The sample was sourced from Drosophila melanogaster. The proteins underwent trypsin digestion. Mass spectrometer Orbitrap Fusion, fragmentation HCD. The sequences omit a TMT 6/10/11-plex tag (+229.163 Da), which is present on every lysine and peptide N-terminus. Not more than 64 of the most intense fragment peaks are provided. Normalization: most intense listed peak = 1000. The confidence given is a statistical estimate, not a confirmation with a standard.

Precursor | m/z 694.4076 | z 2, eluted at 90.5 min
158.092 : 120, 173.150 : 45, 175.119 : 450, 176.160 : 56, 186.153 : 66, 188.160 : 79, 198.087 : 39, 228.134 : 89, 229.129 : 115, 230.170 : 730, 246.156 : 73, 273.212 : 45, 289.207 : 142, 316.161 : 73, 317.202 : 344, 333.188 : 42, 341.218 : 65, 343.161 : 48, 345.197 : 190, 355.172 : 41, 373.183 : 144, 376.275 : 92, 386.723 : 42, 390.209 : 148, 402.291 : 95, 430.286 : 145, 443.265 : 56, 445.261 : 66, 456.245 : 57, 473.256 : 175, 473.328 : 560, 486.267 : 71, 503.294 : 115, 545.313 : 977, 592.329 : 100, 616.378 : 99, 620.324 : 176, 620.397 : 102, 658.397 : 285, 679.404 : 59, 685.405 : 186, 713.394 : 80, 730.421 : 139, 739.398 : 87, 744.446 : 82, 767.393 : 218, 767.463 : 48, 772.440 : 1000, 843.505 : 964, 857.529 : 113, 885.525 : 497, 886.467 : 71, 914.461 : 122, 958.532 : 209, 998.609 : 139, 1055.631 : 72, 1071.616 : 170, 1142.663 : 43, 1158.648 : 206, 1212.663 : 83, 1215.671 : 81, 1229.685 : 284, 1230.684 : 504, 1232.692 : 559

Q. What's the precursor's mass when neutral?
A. 1386.801 Da, the result of (m/z minus 1.00728) times 2.

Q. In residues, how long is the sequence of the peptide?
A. Residues: 11.

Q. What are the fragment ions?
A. y1-NH3 = 158.09; y1 = 175.12; LN internal = 228.13; y2-NH3 = 229.13; whole tag = 230.17; y2 = 246.16; a1 = 289.21; y3-NH3 = 316.16; b1 = 317.20; y3 = 333.19; LNL internal = 341.22; DLN internal = 343.16; y4-NH3 = 373.18; y4 = 390.21; a2 = 402.29; b2 = 430.29; LDLN internal = 456.25; y5-NH3 = 486.27; y5 = 503.29; b3 = 545.31; y6 = 616.38; b4 = 658.40; precursor-H2O(2+) = 685.41; y7-NH3 = 713.39; y7 = 730.42; a5 = 744.45; b5 = 772.44; y8 = 843.51; a6 = 857.53; b6 = 885.53; y9 = 958.53; b7 = 998.61; b8 = 1055.63; y10 = 1071.62; b9 = 1142.66

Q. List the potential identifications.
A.
1. SLDLNLLGSAR (very strong)

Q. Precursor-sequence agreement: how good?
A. The calculated value is m/z 694.4090, and the resulting error is -2.0 ppm.